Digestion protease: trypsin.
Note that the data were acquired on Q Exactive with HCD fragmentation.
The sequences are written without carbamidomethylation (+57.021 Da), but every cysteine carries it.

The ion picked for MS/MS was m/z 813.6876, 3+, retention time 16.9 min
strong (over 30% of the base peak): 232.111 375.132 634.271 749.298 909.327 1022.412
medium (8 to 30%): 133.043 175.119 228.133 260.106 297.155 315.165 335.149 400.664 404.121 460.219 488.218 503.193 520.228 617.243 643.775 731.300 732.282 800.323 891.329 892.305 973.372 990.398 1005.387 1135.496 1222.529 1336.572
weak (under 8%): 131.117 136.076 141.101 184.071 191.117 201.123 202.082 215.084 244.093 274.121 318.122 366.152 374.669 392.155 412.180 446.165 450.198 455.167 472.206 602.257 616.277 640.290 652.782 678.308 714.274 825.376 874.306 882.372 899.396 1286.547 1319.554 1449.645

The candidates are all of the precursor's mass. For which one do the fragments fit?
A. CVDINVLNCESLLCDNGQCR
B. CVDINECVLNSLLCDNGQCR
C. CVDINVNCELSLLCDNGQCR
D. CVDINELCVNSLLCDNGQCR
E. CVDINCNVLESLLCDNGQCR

B. The b and y ion matches total 15 for A, 19 for B, 15 for C, 17 for D and 15 for E.

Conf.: secure, 99%
Peaks accounted for: 909.327: y_7; 1022.412: y_8; 634.271: y_5; 749.298: y_6; 375.132: b_3; 260.106: b_2; 520.228: y_4; 731.300: b_6; 1222.529: y_10; 175.119: y_1; 892.305: y_7-NH3; 990.398: b_8; 1135.496: y_9; 335.149: y_2; 133.043: a_1; 297.155: internal LNS-H2O; 891.329: b_7; 1336.572: y_11; 315.165: internal LNS; 488.218: b_4; 228.133: internal IN; 460.219: a_4; 503.193: internal NECV; 617.243: y_5-NH3; 973.372: b_8-NH3; 404.121: internal NEC; 1005.387: y_8-NH3; 202.082: internal NS; 201.123: internal SL; 714.274: b_6-NH3; 184.071: internal NS-H2O; 1319.554: y_11-NH3; 455.167: y_7^2; 244.093: internal NE; 602.257: b_5; 274.121: internal LC; 1449.645: y_12; 446.165: y_7-H2O^2; 874.306: b_7-NH3; 318.122: y_2-NH3; 472.206: internal DINE; 1286.547: b_11-H2O